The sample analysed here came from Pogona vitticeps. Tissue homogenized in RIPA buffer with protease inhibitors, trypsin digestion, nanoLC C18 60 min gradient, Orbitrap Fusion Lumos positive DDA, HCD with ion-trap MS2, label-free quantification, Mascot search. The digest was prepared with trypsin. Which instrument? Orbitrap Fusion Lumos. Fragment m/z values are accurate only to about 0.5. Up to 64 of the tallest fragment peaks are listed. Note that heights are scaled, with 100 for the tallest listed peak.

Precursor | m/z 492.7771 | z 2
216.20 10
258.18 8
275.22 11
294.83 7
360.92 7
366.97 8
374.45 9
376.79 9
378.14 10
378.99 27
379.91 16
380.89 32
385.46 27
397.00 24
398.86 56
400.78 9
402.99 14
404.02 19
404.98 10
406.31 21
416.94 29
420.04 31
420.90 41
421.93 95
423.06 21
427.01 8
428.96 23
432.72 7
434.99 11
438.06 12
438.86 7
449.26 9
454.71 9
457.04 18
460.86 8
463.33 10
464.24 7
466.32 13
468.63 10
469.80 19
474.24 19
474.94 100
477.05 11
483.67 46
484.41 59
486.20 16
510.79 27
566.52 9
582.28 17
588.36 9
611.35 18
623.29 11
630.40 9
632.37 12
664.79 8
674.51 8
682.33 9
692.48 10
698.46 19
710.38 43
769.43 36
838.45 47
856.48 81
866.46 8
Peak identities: y2 +KK 275.22, y3 +V 374.45, y5 +EE 632.37, y6 +H 769.43, y6^2+ 385.46, y7 +S 856.48, y7^2+ 428.96, b2 +KS 216.20, b5 +HEE 611.35, b6 +V 710.38, b7 +K 838.45, y2-NH3 258.18, b7^2+ or y7-H2O^2+ 420.04, prec-H2O^2+ 483.67
Best match: KSHEEVKK
P(correct): 95%
Could also be: none found
Precursor error: -0.4 ppm | Matched intensity: 30% | Cleavages seen: 6 of 7 | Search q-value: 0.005 | Protein match: Parvalbumin (PVALB, A0A6J0T480) | Taxon: Pogona vitticeps | Observed mass: 983.540 Da | Residues whose order the peaks leave open: none